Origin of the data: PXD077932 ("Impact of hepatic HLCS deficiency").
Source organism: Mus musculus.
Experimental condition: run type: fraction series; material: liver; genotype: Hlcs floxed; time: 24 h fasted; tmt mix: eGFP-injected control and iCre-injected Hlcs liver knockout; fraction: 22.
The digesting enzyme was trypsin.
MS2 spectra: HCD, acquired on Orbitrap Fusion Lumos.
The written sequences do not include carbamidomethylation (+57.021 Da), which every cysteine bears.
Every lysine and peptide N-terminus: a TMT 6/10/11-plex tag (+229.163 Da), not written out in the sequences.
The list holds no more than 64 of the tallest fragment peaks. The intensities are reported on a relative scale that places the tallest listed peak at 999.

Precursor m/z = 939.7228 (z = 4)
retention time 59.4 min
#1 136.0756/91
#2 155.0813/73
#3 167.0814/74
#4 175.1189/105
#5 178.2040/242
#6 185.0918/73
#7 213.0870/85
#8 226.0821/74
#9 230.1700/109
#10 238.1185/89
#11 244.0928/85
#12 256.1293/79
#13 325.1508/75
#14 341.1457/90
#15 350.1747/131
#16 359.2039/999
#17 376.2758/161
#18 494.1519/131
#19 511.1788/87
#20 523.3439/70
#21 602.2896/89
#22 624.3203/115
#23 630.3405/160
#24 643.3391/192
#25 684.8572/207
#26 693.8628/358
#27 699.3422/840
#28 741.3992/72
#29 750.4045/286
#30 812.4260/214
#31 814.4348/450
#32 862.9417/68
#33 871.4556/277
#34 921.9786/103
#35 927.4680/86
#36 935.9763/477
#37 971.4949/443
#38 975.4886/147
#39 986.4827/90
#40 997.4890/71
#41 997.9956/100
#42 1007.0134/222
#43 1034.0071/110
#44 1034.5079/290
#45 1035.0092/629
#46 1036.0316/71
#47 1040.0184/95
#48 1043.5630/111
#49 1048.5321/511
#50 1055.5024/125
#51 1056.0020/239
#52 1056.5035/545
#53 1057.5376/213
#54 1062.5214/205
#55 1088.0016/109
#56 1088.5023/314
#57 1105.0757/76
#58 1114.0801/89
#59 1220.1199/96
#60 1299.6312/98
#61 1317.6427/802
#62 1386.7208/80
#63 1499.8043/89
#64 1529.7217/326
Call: REDAITQQNTIQNEAATLPDPGTSYLPQDPSR
Probability: 99%
Monoisotopic mass: 3754.8601 Da; Error: +0.5 ppm; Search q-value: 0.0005; Order not shown by the fragments: R1-D3, A4-Q7, Q8-N9, P19-D20, P21-T23, Q28-D29, P30-S31
Fragment ions:
Y immonium 136.0756
internal-PG 155.0813
internal-PS-H2O 167.0814
y1 175.1189
internal-PS 185.0918
internal-PD 213.0870
internal-NE-H2O 226.0821
intact tag 230.1700
internal-PGT-H2O 238.1185
internal-NE 244.0928
internal-PGT 256.1293
internal-PQD 341.1457
y6^2 350.1747
y3 359.2039
y5 602.2896
b3 630.3405
b9^2 643.3391
b10-H2O^2 684.8572
b10^2 693.8628
y6 699.3422
b11-H2O^2 741.3992
b11^2 750.4045
y7 812.4260
b12^2 814.4348
b13-NH3^2 862.9417
b13^2 871.4556
b14-NH3^2 927.4680
b14^2 935.9763
b15^2 971.4949
y8 975.4886
b16^2 1007.0134
b7 1043.5630
b17-H2O^2 1048.5321
y20-H2O^2 1056.0020
y20-NH3^2 1056.5035
b17^2 1057.5376
y9 1062.5214
b18-H2O^2 1105.0757
b18^2 1114.0801
b20^2 1220.1199
y12-H2O 1299.6312
y12 1317.6427
b10 1386.7208
b11 1499.8043
y14 1529.7217